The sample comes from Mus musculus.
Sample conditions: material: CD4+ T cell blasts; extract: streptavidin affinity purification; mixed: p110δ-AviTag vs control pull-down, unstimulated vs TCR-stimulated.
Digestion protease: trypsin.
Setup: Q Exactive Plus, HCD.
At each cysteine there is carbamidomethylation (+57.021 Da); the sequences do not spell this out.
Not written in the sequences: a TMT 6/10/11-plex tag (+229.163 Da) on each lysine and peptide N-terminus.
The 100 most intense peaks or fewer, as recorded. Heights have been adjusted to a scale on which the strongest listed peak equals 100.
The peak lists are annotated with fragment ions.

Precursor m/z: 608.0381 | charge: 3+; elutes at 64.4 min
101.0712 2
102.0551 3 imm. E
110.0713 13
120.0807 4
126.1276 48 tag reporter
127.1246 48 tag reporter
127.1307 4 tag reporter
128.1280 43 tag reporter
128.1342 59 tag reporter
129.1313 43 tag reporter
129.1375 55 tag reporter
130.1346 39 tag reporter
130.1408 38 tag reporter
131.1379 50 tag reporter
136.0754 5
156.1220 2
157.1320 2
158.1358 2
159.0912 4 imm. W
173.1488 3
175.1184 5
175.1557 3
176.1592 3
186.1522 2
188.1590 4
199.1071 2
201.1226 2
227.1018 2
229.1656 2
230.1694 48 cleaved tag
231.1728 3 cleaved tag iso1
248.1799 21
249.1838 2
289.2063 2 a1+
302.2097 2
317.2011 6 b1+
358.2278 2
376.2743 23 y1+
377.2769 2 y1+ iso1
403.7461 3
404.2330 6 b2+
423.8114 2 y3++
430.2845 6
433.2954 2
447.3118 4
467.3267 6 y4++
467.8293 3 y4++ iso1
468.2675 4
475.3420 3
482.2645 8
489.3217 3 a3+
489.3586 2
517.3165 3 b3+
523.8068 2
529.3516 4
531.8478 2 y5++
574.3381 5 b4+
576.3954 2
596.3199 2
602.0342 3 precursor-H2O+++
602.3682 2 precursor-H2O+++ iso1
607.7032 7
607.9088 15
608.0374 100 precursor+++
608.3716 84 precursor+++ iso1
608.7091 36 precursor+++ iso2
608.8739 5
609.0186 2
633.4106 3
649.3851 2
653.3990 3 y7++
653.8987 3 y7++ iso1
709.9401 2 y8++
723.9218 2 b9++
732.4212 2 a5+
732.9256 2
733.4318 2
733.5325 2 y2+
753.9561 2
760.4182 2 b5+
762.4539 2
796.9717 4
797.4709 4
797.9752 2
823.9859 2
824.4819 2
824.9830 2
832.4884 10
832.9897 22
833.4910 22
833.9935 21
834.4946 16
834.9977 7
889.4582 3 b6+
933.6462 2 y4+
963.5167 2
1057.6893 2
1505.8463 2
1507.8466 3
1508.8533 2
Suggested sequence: SSLGWESLKK
Confidence: 0.99
Modified residues: only the fixed ones | Chemical formula: C75[13C]12H143N16[15N]3O22 | Calculated monoisotopic mass: 1821.0969 Da | Mass error: -2.4 ppm | Explained intensity: 73% | Bond coverage: 9 of 9 | Source protein: Bifunctional polynucleotide phosphatase/kinase (Pnkp, Q9JLV6) | Position in protein: 142-151 | Species: Mus musculus